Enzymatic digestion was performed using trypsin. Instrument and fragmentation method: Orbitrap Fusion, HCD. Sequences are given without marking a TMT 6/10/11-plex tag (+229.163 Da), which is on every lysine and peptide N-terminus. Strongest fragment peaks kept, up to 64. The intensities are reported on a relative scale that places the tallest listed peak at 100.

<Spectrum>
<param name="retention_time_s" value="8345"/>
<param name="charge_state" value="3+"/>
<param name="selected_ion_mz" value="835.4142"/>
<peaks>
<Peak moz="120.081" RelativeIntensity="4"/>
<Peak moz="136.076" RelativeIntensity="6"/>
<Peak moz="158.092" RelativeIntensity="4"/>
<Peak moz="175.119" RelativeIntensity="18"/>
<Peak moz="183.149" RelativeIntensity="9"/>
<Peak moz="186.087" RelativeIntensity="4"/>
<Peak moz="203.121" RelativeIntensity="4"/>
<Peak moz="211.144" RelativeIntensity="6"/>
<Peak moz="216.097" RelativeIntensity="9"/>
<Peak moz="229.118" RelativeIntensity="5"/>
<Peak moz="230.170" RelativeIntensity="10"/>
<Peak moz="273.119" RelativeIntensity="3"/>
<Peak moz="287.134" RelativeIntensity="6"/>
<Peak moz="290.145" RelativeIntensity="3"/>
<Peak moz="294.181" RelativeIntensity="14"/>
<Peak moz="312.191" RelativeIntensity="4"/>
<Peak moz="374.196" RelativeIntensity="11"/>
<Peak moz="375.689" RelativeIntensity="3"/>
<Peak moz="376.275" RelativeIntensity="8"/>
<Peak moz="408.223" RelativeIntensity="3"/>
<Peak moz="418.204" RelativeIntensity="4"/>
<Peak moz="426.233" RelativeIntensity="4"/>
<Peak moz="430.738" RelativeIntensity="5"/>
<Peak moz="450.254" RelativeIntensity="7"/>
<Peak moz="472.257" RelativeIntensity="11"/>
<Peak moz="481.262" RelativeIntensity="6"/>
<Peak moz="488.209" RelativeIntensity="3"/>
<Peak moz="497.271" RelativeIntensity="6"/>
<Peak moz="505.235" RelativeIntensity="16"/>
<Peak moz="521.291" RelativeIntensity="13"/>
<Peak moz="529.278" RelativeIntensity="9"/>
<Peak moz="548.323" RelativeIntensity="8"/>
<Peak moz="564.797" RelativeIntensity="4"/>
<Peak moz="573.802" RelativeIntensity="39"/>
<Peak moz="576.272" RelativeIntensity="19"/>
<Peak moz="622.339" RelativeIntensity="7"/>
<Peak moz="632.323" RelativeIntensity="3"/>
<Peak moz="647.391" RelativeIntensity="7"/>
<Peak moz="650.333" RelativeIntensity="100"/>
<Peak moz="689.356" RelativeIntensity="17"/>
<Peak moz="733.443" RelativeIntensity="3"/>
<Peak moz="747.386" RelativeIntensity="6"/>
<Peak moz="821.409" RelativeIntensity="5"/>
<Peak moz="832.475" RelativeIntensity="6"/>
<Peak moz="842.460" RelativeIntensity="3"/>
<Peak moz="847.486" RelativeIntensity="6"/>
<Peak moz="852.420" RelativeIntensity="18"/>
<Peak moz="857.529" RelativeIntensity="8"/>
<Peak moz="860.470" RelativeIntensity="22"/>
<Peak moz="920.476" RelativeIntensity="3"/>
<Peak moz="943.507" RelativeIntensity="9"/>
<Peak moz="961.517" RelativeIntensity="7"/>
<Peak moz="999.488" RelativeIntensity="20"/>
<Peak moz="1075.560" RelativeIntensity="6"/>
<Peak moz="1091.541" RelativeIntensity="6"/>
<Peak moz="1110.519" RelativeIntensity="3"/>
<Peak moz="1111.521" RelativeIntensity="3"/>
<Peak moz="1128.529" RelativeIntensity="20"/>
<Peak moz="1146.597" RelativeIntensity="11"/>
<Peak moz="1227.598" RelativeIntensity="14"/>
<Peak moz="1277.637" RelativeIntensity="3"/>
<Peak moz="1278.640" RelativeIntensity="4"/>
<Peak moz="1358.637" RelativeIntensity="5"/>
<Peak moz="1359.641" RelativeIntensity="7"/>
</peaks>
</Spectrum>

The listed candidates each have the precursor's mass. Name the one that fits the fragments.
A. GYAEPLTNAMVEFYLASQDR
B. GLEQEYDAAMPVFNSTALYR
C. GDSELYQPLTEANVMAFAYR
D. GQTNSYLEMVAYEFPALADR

Choice A, GYAEPLTNAMVEFYLASQDR.

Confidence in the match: 0.99
Fragment assignments: b4 650.333; b6 860.470; y9 1128.529; y8 999.488; y5 576.272; y1 175.119; y7 852.420; y6 689.356; y4 505.235; y10 1227.598; internal PLT-H2O 294.181; b3 521.291; b9 1146.597; intact tag 230.170; internal PL-CO 183.149; internal TN 216.097; b7-H2O 943.507; a4 622.339; b7 961.517; y11 iso1 1359.641; b2 450.254; b5 747.386; b8 1075.560; internal PL 211.144; internal TNA 287.134; internal PLTNA 497.271; a6 832.475; immonium Y 136.076; y11 1358.637; internal VE 229.118; y1-NH3 158.092; internal PLTN 426.233; y3 418.204; immonium F 120.081; internal NA 186.087; b10 iso1 1278.640; internal PLT 312.191; b10 1277.637; y2 290.145; b6-H2O 842.460; y9-H2O iso1 1111.521; y9-H2O 1110.519; y4-NH3 488.209; y2-NH3 273.119; b4-H2O 632.323